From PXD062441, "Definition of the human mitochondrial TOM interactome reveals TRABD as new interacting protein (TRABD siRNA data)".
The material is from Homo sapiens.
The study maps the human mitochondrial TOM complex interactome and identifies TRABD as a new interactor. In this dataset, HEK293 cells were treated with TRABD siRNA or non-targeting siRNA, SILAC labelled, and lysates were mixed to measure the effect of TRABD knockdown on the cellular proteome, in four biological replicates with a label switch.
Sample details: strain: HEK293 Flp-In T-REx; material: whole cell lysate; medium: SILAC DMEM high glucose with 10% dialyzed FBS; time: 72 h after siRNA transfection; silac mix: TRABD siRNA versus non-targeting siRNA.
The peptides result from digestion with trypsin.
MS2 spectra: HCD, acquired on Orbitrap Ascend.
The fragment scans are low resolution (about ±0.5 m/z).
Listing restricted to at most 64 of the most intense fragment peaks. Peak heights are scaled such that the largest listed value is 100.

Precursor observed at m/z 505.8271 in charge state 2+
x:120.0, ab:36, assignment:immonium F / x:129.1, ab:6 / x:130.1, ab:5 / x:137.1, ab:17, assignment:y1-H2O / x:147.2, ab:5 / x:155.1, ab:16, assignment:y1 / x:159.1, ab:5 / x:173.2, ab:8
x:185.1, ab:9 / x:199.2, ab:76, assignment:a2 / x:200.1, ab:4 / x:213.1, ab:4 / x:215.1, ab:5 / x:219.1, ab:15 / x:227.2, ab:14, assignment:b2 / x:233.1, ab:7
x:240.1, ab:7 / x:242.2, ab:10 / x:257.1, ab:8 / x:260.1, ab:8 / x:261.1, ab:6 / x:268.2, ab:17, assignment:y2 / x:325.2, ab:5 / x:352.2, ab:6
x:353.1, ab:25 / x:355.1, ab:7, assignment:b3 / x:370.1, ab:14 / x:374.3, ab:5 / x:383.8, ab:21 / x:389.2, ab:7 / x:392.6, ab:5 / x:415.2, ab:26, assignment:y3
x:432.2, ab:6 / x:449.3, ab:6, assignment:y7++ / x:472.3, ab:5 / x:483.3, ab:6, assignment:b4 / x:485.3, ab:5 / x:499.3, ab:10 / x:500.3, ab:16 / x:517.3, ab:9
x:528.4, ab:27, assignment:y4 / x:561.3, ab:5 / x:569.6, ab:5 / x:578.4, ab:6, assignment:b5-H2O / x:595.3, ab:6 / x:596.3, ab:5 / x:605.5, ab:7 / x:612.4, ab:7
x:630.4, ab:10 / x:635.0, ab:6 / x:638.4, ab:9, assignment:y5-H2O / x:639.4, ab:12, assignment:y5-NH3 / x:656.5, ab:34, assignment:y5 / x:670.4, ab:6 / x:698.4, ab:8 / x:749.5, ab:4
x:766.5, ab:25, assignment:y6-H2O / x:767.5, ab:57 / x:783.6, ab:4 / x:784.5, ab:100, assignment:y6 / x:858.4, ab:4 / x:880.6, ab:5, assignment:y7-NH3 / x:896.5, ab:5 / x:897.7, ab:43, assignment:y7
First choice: LLQQLFLK(+8.01)
Certainty: high, 99%
Other contenders: none in contention
Elemental formula: C43[13C]6H83N9[15N]2O11
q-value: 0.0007
Source protein: BRCA2 and CDKN1A-interacting protein (BCCIP, Q9P287)
Organism: Homo sapiens